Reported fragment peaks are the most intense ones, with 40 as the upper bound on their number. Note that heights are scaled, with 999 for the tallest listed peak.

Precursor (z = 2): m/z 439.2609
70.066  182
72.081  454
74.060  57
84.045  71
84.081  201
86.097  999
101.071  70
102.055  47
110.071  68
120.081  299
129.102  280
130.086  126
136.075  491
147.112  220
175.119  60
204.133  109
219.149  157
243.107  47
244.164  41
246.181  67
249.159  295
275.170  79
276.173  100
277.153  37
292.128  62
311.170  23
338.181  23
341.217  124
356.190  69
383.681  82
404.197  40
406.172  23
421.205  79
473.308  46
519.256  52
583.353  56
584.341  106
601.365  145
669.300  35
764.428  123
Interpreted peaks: 147.11 (y_1 +K), 246.18 (y_2 +V), 473.31 (y_4 +NI), 601.37 (y_5 +Q), 764.43 (y_6 +Y), 277.15 (b_2 +LY), 519.26 (b_4 +QN), 129.10 (y_1-H2O), 130.09 (y_1-NH3), 584.34 (y_5-NH3), 249.16 (a_2), 243.11 (int. QN), 292.13 (int. YQ), 356.19 (int. QNI), 406.17 (int. YQN), 72.08 (imm. V), 84.05 (imm. Q-NH3), 84.08 (imm. K-NH3), 86.10 (imm. L/I), 101.07 (imm. Q), 136.08 (imm. Y)
First choice: LYQNIVK
Confidence: almost certain
PTMs: none | Formula: C41H68N10O11 | Monoisotopic mass: 876.5069 Da | Precursor error: +0.4 ppm | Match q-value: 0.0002 | Species: Saccharomyces cerevisiae | Residues the ladder does not order: none

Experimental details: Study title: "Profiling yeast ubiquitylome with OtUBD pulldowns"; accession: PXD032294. The sample was obtained from Saccharomyces cerevisiae. The sample: material: whole cell lysate, affinity pulldown eluate; medium: YPD; time: mid-exponential phase. Protein cleavage by trypsin. For these measurements the instrument was Q Exactive.